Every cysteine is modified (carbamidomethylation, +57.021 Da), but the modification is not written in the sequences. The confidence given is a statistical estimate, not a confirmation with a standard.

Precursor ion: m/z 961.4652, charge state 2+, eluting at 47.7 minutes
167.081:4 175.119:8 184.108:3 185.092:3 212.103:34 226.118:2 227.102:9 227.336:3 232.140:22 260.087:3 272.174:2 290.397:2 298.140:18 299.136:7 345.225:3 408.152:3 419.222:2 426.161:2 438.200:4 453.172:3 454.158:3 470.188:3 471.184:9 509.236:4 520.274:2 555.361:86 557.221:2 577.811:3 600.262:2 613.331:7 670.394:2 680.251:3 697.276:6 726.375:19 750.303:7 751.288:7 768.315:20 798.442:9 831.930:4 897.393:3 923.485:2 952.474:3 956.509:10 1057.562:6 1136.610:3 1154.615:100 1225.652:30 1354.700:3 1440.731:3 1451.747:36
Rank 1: GDSPNPEAPTGTGADPLIGR 99%
Modifications: none; Precursor mass error: -1.0 ppm; Intensity explained: 94%; Bonds covered: 13 of 19; Observed mass: 1920.916 Da; Residues the ladder does not order: G1-S3, P4-N5, G11-T12, G13-A14, P16-L17
Peak labels: int(SP-H2O) at 167.081, y1 at 175.119, int(PN-CO) at 184.108, int(SP) at 185.092, int(PN) at 212.103, int(PE) at 227.102, y2 at 232.140, b3 at 260.087, int(PEA) at 298.140, int(SPN) at 299.136, y3 at 345.225, int(PNPE) at 438.200, b5-H2O at 453.172, b5-NH3 at 454.158, b5 at 471.184, int(PNPEA) at 509.236, y11-H2O 2+ at 520.274, y5 at 555.361, y12 2+ at 577.811, y13 2+ at 613.331, y6 at 670.394, b7-NH3 at 680.251, b7 at 697.276, y15 2+ at 726.375, b8-H2O at 750.303, b8-NH3 at 751.288, b8 at 768.315, y8 at 798.442, y17 2+ at 831.930, y10 at 956.509, y11 at 1057.562, y12-H2O at 1136.610, y12 at 1154.615, y13 at 1225.652, y14 at 1354.700, y15 at 1451.747

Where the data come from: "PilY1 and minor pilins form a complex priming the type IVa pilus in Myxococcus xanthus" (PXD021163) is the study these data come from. Taxon: Myxococcus xanthus DK 1622. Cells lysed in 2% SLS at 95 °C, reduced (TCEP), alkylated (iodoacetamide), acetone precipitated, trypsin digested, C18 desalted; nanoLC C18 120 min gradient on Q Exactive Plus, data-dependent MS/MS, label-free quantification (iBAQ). The protease here was trypsin.